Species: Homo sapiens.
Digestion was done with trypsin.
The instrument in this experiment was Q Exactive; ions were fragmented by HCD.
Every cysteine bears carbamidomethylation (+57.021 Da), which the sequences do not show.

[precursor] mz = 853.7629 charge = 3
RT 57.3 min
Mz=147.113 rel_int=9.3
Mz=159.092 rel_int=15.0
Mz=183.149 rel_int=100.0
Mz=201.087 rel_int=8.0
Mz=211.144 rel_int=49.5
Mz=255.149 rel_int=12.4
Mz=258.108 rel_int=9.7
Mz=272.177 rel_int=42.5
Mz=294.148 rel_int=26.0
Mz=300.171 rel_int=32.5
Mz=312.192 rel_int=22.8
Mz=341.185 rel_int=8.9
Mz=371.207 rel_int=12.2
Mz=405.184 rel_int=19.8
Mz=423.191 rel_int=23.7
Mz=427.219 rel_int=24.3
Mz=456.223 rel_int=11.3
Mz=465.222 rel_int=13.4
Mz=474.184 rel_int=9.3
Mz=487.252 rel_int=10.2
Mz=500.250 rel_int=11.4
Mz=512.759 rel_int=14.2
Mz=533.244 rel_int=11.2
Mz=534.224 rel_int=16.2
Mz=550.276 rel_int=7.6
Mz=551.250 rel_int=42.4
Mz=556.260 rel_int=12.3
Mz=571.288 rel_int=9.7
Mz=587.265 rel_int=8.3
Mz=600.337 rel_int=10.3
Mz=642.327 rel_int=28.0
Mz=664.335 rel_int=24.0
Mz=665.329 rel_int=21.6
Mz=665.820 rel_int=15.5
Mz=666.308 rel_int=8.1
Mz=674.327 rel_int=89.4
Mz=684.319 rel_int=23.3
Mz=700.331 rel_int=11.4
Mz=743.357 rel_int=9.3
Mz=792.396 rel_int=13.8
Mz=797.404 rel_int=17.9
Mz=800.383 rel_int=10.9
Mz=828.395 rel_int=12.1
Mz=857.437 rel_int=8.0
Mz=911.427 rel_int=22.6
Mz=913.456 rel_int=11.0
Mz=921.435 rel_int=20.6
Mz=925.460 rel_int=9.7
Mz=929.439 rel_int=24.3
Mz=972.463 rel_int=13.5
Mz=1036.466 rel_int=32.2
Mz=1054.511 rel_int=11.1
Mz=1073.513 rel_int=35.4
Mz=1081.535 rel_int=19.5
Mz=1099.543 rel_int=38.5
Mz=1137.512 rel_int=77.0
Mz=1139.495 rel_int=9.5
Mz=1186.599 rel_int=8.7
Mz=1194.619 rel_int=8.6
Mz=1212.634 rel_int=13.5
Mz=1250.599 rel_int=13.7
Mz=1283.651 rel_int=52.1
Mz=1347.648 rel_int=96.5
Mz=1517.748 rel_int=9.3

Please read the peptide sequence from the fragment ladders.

Given a precursor m/z of 853.7629 and a charge of 3+, the neutral mass equals 2558.267 Da.

y ions read from the C-terminal end; the starting point is water plus a proton (19.018):
y1 147.113: +128.095 = K
y2 294.148: +147.035 = M(+15.99)
y3 423.191: +129.043 = E
y4 551.250: +128.059 = Q
y5 664.335: +113.085 = L/I
y6 792.396: +128.061 = Q
y7 921.435: +129.039 = E
y8 1036.466: +115.031 = D
y9 1137.512: +101.046 = T
y10 1250.599: +113.087 = L/I
y11 1347.648: +97.049 = P
y13 1517.748: +170.100 = maybe A + V, or G + L/I; order not shown
Remaining mass between the last y ion and MH+: 1041.53 = an unassigned stretch

b series, read from the N-terminus, starting from a proton (1.007):
b2 300.171: +299.164 = maybe L/I + W; order not shown
b3 371.207: +71.036 = A
b4 500.250: +129.043 = E
b5 571.288: +71.038 = A
b6 700.331: +129.043 = E
b7 828.395: +128.064 = Q
b8 929.439: +101.044 = T
b10 1099.543: +170.104 = maybe A + V, or G + L/I; order not shown
b11 1212.634: +113.091 = L/I

Joining the ladders at b 929.439 and y 1517.748: 113.09 = L/I
Joining the ladders at b 1099.543 and y 1517.748: 57.01 = G

Combined: (299.164 Da)AEAEQTLGLPLTDEQLQEM[+15.9949]K. These steps give only the mass of each gap. Any L could be I.

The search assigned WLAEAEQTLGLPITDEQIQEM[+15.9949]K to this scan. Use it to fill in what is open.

WL weighs 299.163, for the gap of 299.164.
Peptide mass: 2558.257 Da (calculated).

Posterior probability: 99%
Peaks accounted for: LP-CO internal at 183.15, y11 at 1347.65, y11^2 at 674.33, y9 at 1137.51, y11-CH4SO at 1283.65, LP internal at 211.14, a2 at 272.18, y4 at 551.25, b10 at 1099.54, y9-CH4SO at 1073.51, b2 at 300.17, y8 at 1036.47, y11-CH4SO^2 at 642.33, y2 at 294.15, b8 at 929.44, PITD internal at 427.22, y5 at 664.34, y3 at 423.19, PITDEQ internal at 684.32, PIT internal at 312.19, b8-H2O at 911.43, y7 at 921.44, y3-H2O at 405.18, b10-H2O at 1081.54, y4-NH3 at 534.22, y11-NH3^2 at 665.82, imm W at 159.09, y6 at 792.40, y10 at 1250.60, b11 at 1212.63, y8-CH4SO at 972.46, PITDE internal at 556.26, b3 at 371.21, b7 at 828.40, b6 at 700.33, b4 at 500.25, y4-H2O at 533.24, y5-CH4SO at 600.34, y4-CH4SO at 487.25, b5 at 571.29, EQ internal at 258.11, y1 at 147.11, TDEQ internal at 474.18, y13 at 1517.75, y10-CH4SO at 1186.60, b11-H2O at 1194.62, y15-H2O^2 at 857.44, AE internal at 201.09